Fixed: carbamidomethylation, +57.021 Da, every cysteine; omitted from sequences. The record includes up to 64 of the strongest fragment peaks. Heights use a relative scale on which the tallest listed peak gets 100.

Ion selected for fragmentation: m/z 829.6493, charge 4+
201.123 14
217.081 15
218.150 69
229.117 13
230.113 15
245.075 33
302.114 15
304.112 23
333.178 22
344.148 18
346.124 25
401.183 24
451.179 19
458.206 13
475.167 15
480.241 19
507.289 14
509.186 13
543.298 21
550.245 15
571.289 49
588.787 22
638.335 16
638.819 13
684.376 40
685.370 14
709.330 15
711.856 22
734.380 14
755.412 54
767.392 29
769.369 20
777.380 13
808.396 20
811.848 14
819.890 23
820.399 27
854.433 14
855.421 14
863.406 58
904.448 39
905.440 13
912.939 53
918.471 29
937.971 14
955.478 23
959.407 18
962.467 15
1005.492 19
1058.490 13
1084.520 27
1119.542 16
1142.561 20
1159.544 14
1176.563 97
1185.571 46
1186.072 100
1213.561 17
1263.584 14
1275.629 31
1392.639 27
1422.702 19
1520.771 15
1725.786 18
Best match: GPM[Oxidation]VGILAYTEDEVVSTDFVGNTHSSIFDAK, probability 98%
PTMs: oxidation on M3; Theoretical neutral mass: 3314.5653 Da; Bond coverage: 24 of 30; From protein: Glyceraldehyde-3-phosphate dehydrogenase (GAPDHS, A0A8U0RYL2); Residues: 339-369; Neutral mass: 3314.568 Da; Residues whose order the peaks leave open: G1-M3, T10-E11, S25-I27, A30-K31
Labelled peaks:
1176.563,y11
218.150,y2
863.406,y16^2
755.412,b8
912.939,y17^2
571.289,b6
684.376,b7
904.448,y8
245.075,internal-ED
1275.629,y12
918.471,b9
767.392,y7
820.399,y15^2 13C
1392.639,b13
1084.520,y20^2
346.124,internal-TED
401.183,b4
819.890,y15^2
304.112,internal-STD
333.178,y3
588.787,y11^2
711.856,y13^2
543.298,a6
769.369,y14^2
1422.702,y13
480.241,y4
451.179,internal-STDF
1005.492,y9
1725.786,y16
1119.542,y10
475.167,internal-TEDE
217.081,internal-TD
302.114,b3
962.467,y18^2
1263.584,b12
201.123,y2-17
507.289,b6-64
1159.544,y11-17
458.206,b5
509.186,internal-YTED
229.117,internal-EV

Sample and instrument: This one is from Mustela nigripes. Recorded for this sample: material: semen (pooled by diet group); method: C18 nanoLC 60 min, Orbitrap Exploris 480, data-dependent acquisition. The peptides result from digestion with trypsin.